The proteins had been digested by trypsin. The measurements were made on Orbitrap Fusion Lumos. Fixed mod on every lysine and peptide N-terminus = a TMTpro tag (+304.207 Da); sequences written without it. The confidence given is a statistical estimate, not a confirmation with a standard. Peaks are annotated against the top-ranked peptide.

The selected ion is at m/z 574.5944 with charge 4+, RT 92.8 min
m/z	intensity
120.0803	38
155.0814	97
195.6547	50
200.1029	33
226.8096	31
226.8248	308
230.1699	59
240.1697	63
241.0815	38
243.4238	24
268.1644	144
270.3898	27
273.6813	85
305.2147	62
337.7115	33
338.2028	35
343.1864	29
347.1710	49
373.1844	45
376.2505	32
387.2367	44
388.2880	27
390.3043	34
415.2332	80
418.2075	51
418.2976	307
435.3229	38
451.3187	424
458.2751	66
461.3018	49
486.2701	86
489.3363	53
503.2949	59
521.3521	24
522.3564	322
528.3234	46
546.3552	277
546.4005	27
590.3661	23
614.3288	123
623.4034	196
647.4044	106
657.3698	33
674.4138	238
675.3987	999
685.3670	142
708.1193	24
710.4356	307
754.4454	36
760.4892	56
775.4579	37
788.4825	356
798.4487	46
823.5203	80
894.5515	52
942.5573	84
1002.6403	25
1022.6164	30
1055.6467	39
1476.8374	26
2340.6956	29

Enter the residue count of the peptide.
Residue count: 16.

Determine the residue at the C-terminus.
The residue is lysine (K).

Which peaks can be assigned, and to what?
120.0803 (immonium F), 155.0814 (internal PG), 200.1029 (internal AQ), 268.1644 (internal LPG), 305.2147 (cleaved tag), 347.1710 (internal FAQ), 390.3043 (a1), 415.2332 (internal PGIF), 418.2075 (internal FAQA), 418.2976 (b1), 451.3187 (y1), 486.2701 (internal PGIFA), 503.2949 (y7-NH3 2+), 522.3564 (y2), 546.3552 (b2), 614.3288 (internal PGIFAQ), 623.4034 (y3), 647.4044 (a3), 675.3987 (b3), 710.4356 (y4), 754.4454 (y12 2+), 760.4892 (a4), 788.4825 (b4), 823.5203 (y5), 894.5515 (y6), 942.5573 (b6), 1022.6164 (y7), 1055.6467 (b7)

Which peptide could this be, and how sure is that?
IQELPGIFAQALSTAK
Match confidence: confident
Not ruled out: -

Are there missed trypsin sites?
None.

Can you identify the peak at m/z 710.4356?
m/z 710.4356 represents y4, namely the last 4 residues (STAK), charge 1+.